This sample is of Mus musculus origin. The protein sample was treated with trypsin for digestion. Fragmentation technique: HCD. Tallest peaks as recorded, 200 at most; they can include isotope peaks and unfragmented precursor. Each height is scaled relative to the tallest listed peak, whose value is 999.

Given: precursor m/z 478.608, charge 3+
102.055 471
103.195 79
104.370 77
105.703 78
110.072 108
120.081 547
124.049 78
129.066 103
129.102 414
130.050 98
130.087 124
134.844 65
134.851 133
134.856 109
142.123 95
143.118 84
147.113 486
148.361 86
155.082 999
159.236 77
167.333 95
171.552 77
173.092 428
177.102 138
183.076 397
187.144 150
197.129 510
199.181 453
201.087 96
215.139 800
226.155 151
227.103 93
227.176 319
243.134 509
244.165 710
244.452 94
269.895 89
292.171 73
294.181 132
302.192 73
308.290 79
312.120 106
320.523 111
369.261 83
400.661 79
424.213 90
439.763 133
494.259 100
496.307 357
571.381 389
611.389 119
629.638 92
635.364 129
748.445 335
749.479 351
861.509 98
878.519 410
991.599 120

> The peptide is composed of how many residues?
Peptide length = 12 residues.

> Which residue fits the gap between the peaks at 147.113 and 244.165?
The spacing of 97.052 matches proline (P), whose residue mass is 97.053.

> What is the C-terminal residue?
K, that is, lysine.

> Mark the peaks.
147.11 = y1 | 244.17 = y2 | 749.48 = y6 | 878.52 = y7 | 439.76 = y7²⁺ | 991.60 = y8 | 496.31 = y8²⁺ | 201.09 = b2 | 129.10 = y1-H2O | 130.09 = y1-NH3 | 226.16 = y2-H2O | 183.08 = b2-H2O | 312.12 = b3-H2O | 102.06 = a1 | 173.09 = a2 | 369.26 = internal-VLR | 110.07 = Imm-H

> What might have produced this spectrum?
EAEILEVLRHPK, probability 99%

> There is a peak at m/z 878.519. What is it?
At m/z 878.519: y7, corresponding to the last 7 residues (EVLRHPK), charge 1+.